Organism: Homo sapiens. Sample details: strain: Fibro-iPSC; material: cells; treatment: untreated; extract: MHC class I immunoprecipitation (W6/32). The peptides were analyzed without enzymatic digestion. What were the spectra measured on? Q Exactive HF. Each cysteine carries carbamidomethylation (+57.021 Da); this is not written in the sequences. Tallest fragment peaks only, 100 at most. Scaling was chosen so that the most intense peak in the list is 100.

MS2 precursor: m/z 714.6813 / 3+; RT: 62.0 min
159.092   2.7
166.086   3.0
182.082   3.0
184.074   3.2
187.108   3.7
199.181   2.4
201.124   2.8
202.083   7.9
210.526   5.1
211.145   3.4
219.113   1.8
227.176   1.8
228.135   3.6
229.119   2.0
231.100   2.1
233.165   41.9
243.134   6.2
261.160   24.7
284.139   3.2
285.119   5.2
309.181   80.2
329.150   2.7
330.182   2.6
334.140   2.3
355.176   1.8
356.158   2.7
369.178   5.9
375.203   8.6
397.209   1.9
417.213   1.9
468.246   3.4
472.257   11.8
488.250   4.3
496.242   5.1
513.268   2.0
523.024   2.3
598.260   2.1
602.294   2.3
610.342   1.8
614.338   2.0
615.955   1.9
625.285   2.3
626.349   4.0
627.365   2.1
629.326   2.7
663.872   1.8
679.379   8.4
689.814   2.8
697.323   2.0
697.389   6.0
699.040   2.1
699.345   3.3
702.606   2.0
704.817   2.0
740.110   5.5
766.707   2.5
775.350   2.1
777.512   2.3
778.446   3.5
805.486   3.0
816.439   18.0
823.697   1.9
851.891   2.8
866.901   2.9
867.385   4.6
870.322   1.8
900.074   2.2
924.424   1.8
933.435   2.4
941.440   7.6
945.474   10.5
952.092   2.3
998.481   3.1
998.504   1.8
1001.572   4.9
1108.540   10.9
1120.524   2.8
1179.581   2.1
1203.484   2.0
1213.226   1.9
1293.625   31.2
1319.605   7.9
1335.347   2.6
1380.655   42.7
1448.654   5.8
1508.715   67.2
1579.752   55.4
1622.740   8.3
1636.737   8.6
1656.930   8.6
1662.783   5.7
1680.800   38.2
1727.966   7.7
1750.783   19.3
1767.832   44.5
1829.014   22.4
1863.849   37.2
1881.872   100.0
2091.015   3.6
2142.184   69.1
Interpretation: FLNSTAGASGGAYEHRYVEL
Match probability: 99%
Formula: C95H140N26O31
Calculated monoisotopic mass: 2141.0178 Da
Precursor mass error: +2.0 ppm
Share of listed intensity explained: 44%
Backbone bonds with an ion: 13 of 19
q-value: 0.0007
Protein: Heterogeneous nuclear ribonucleoprotein H (HNRNPH1, P31943)
Protein positions: 360-379
Organism: Homo sapiens
Assigned peaks: int NS-H2O 184.074; int VE-CO 201.124; int NS 202.083; int LN 228.135; int VE 229.119; a2 233.165; y2-H2O 243.134; b2 261.160; b3 375.203; y5 679.379; y6 816.439; b18++ 941.440; y7 945.474; y8 1108.540; y9 1179.581; y11 1293.625; y12 1380.655; y14 1508.715; y15 1579.752; y16-H2O 1662.783; y16 1680.800; y17 1767.832